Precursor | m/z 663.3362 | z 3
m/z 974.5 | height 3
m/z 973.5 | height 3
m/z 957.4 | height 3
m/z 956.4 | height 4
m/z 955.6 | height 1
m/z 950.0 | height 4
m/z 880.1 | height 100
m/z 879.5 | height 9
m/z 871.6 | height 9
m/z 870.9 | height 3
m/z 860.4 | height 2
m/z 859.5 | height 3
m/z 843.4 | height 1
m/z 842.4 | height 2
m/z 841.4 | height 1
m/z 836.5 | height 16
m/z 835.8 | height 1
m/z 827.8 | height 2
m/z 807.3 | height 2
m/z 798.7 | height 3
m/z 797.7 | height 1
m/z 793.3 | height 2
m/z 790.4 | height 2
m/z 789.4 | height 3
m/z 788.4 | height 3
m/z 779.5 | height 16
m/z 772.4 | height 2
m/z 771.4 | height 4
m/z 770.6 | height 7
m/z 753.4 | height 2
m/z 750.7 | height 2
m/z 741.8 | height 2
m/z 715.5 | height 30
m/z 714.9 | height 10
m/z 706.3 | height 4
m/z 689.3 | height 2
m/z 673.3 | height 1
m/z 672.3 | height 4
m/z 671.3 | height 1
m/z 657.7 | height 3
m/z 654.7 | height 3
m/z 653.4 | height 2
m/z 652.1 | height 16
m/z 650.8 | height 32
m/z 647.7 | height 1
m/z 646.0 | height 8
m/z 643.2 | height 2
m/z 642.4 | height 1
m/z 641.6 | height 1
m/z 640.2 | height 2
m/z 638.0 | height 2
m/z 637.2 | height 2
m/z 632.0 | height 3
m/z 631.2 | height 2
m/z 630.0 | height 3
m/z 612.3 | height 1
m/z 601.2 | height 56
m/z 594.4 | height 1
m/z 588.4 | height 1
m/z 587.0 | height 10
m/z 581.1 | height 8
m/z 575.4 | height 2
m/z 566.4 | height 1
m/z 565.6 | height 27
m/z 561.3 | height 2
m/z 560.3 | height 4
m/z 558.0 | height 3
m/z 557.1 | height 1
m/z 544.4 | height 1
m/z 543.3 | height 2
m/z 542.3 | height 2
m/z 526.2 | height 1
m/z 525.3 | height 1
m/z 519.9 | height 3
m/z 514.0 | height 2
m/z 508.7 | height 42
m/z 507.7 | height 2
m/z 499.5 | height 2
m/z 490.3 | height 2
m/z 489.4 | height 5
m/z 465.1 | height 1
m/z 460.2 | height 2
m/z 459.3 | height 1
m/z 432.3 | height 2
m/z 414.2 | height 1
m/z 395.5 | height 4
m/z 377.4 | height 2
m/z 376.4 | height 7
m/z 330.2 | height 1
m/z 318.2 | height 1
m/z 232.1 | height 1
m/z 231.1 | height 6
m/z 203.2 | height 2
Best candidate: TESNQEVANPEHYIK[TMT6plex] (confident)
Chemical formula: C83[13C]4H135N22[15N]O30 | Monoisotopic mass: 1986.9850 Da | Precursor error: +0.9 ppm | Share of listed intensity explained: 42% | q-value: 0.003 | From protein: Eukaryotic translation initiation factor 4E (EIF4E, P06730)
Explained peaks:
| m/z | ion |
|---|---|
| 231.1 | b2+ |
| 376.4 | y1+ |
| 377.4 | y1+ iso1 |
| 489.4 | y2+ |
| 490.3 | y2+ iso1 |
| 508.7 | y6++ |
| 560.3 | b5+ |
| 561.3 | b5+ iso1 |
| 565.6 | y7++ |
| 587.0 | y13+++ |
| 601.2 | y8++ |
| 650.8 | y9++ |
| 672.3 | b6-NH3+ |
| 673.3 | b6-NH3+ iso1 |
| 689.3 | b6+ |
| 714.9 | y10++ |
| 788.4 | b7+ |
| 842.4 | b8-NH3+ |
| 843.4 | b8-NH3+ iso1 |
| 859.5 | b8+ |
| 879.5 | y13++ |
| 956.4 | b9-NH3+ |
| 973.5 | b9+ |

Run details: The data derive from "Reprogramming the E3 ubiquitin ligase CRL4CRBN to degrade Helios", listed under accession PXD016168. Sample organism: Homo sapiens. Conditions of this sample: run type: fraction series; strain: Jurkat; material: cells; health: T-cell acute lymphoblastic leukemia cell line; time: 4 hours; tmt channels: vehicle (DMSO) x3, ALV1 1 µM, ALV2 1 µM; fraction: 16. The protease used was trypsin. Spectra from Orbitrap Fusion Lumos, fragmentation method CID. Fragment masses are of low resolution, good to about 0.5 m/z.